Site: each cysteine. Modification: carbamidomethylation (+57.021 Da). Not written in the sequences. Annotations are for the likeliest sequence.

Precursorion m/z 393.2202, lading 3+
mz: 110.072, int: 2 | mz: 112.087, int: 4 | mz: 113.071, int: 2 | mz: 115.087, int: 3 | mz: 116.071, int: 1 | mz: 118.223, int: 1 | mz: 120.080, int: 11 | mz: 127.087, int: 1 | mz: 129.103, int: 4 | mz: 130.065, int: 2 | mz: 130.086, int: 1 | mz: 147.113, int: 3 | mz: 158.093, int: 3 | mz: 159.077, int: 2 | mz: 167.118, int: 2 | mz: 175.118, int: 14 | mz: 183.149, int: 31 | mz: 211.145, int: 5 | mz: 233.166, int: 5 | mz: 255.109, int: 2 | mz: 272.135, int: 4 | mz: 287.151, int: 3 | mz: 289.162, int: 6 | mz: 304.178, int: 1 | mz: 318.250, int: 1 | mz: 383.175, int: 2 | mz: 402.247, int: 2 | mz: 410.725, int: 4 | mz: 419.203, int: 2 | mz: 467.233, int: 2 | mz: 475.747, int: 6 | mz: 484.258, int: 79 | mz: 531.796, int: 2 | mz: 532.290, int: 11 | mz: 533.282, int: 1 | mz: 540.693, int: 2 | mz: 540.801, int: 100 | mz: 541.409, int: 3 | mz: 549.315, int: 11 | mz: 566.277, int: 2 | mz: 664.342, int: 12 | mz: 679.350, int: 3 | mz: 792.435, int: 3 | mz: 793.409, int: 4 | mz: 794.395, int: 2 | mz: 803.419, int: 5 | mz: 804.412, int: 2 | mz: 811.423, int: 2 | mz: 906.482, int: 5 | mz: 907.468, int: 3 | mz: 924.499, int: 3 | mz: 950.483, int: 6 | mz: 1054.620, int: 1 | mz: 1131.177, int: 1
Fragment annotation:
y1 +R 175.118
y2 +N 289.162
y3 +L 402.247
y4 +F 549.315
y5 +D 664.342
y6++ +R 410.725
y7++ +F 484.258
y8++ +I 540.801
b2 +PI 211.145
y1-NH3 158.093
y2-NH3 272.135
y4-NH3 532.290
y6-NH3 803.419
y7-NH3 950.483
y7-NH3++ 475.747
y8-H2O++ 531.796
a2 183.149
FR internal 304.178
FRD internal 419.203
immonium R-NH3 112.087
immonium F 120.080
Proposed peptide: PIFRDFLNR (prob. 99%)
Modifications: none; Formula: C55H84N16O13; Explained intensity: 81%; Bonds covered: 8 of 8; Neutral mass: 1176.639 Da; Cleavage: one end was not made by the enzyme; Stretches of unproven order: none

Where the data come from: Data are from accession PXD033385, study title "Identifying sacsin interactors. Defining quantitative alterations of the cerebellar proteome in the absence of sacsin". Species in the dataset: Homo sapiens and Mus musculus. Sample details: strain: C57BL/6; material: cerebellum; genotype: Sacs knockout; extract: whole tissue lysate (8 M urea); method: Orbitrap Exploris 480. Digestion of the proteins employed trypsin. Peptide fragmentation: HCD.